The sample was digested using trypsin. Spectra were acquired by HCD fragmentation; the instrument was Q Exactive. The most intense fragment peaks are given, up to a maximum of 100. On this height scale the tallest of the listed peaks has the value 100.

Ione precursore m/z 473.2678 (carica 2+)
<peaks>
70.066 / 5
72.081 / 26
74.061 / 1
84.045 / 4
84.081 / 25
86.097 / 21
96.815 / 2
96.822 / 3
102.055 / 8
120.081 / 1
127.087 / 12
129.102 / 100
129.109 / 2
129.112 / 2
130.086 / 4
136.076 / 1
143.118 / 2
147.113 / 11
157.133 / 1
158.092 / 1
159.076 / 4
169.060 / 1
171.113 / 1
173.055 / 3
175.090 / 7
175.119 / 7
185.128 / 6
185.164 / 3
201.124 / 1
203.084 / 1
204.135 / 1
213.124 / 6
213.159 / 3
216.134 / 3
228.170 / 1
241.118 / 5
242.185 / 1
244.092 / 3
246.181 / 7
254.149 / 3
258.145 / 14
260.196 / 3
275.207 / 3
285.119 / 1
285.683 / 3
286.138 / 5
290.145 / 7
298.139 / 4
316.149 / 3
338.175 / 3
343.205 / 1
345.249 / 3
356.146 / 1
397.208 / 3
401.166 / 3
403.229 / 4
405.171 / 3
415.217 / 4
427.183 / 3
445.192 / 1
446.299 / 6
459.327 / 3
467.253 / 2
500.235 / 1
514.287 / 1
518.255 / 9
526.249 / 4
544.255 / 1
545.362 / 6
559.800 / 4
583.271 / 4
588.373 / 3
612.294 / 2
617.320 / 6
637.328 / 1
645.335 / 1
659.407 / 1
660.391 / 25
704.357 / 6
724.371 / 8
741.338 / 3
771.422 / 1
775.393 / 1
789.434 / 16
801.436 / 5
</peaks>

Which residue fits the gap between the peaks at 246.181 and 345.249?
The gap amounts to 99.068; the matching residue is valine (V) at residue mass 99.068.

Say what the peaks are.
- imm V, 72.08
- imm T, 74.06
- imm E-18, 84.05
- imm K-17, 84.08
- imm E, 102.06
- a1, 129.10
- y1-17, 130.09
- y1, 147.11
- VT internal, 201.12
- y2-18, 228.17
- y2, 246.18
- a2, 258.15
- b2, 286.14
- DVT-18 internal, 298.14
- DVT internal, 316.15
- y3, 345.25
- b3, 401.17
- DVTV internal, 415.22
- EDVT internal, 445.19
- y4, 446.30
- b4, 500.24
- y5, 545.36
- b5-18, 583.27
- y6, 660.39
- y7-18, 771.42
- y7, 789.43

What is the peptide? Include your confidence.
(+57.02)-VEDVTVVK
Confidence: fairly high, 85%

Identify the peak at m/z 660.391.
That peak, m/z 660.391, is y6: the last 6 residues (DVTVVK), charge 1+.